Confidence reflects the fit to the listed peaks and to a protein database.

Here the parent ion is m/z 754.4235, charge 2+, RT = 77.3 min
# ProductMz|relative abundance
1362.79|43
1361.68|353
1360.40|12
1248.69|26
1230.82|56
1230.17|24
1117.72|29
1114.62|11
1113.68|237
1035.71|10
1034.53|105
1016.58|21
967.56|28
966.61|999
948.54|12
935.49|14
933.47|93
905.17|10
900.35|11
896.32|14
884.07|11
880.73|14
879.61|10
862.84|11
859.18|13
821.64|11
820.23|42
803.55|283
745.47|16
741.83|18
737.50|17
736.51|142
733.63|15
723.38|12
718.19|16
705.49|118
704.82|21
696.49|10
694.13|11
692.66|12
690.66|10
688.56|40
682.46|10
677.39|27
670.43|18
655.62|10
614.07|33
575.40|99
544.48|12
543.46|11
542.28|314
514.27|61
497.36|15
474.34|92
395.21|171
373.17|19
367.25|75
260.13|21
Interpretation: [-17.0265]-QGILFYDITTLLK, very strong
Molecular formula: C73H114N14O20
Share of listed intensity explained: 85%
Bond coverage: 9 of 12
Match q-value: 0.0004
Precursor neutral mass: 1506.832 Da
Order not shown by the fragments: Q1-I3, T10-L11
Interpreted peaks: 260.13 y2 | 474.34 y4 | 575.40 y5 | 688.56 y6 | 803.55 y7 | 966.61 y8 | 1113.68 y9 | 614.07 y10 2+ | 395.21 b4 | 542.28 b5 | 705.49 b6 | 933.47 b8 | 1034.53 b9 | 1248.69 b11 | 1361.68 b12 | 1016.58 b9-H2O | 1117.72 b10-H2O | 1230.82 b11-H2O | 367.25 a4 | 514.27 a5 | 677.39 a6 | 543.46 b5 13C | 967.56 y8 13C | 1035.71 b9 13C | 1114.62 y9 13C | 1362.79 b12 13C

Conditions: Experimental condition: run type: fraction series; organism: Methanosaeta and Candidatus Velamenicoccus archaeovorus (enrichment culture); material: cells; medium: methanogenic medium with limonene as carbon source; fraction: gel slice 10. The protease used was trypsin. Mass spectrometer: LTQ Orbitrap Velos. Fragmentation method: CID. Expect fragment mass errors of up to 0.5 m/z.